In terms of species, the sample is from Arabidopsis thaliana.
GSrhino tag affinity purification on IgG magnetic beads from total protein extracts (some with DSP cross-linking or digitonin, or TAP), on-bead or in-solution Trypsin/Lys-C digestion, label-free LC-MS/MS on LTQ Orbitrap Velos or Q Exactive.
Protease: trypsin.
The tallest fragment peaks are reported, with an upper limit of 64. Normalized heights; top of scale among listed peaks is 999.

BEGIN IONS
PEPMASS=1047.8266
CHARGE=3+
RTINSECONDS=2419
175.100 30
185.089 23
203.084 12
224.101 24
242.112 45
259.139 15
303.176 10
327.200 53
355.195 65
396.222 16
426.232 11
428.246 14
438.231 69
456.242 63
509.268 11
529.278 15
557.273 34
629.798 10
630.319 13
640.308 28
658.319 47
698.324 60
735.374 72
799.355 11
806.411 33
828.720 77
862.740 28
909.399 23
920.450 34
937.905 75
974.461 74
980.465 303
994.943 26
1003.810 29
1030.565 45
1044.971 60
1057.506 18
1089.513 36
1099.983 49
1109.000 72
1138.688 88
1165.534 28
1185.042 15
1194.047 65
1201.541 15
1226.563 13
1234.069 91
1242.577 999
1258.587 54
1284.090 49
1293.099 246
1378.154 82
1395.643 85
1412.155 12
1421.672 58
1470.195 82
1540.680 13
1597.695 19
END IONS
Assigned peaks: 303.176 is y3, 735.374 is y7, 806.411 is y8, 920.450 is y9, 1057.506 is y10, 1258.587 is y13, 629.798 is y13++, 1395.643 is y14, 698.324 is y14++, 1597.695 is y16, 799.355 is y16++, 909.399 is y18++, 937.905 is y19++, 1044.971 is y21++, 1109.000 is y22++, 1165.534 is y23++, 1194.047 is y24++, 1242.577 is y25++, 1293.099 is y26++, 1378.154 is y28++, 1421.672 is y29++, 1470.195 is y30++, 980.465 is y30+++, 203.084 is b2, 557.273 is b6, 658.319 is b7, 1185.042 is y24-H2O++, 1234.069 is y25-NH3++, 1284.090 is y26-H2O++, 640.308 is b7-H2O, 529.278 is a6, 185.089 is internal-PS, 224.101 is internal-PSG-H2O, 242.112 is internal-PSG, 355.195 is internal-PSGL, 396.222 is internal-PGIQ, 456.242 is internal-PSGLT
Match: MAPSGLTPGIQTLGGYSDHGGSHNAPSTFGAR
Match confidence: secure
Elemental formula: C134H205N41O45S
Precursor error: -4.9 ppm
Share of listed intensity explained: 81%
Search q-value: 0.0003
Measured neutral mass: 3140.458 Da
Stretches of unproven order: M1-A2, G5-L6, T12-L13, G15-Y16, S17-D18, G20-S22, P26-F29, G30-R32